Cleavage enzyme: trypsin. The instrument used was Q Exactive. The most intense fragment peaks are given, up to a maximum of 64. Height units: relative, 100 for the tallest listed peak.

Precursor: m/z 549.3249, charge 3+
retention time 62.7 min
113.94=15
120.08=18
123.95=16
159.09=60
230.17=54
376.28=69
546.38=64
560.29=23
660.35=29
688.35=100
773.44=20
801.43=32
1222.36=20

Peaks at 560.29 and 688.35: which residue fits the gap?
A residue mass of 128.06, that of glutamine (Q), matches the observed gap of 128.06.

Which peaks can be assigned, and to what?
159.09 is W immonium, 230.17 is cleaved tag, 376.28 is y1, 546.38 is y3, 560.29 is b3, 660.35 is a4, 688.35 is b4, 773.44 is a5, 801.43 is b5

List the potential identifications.
[+229.1629]-DQSQLIWGIK[+229.1629]
Match probability: 99%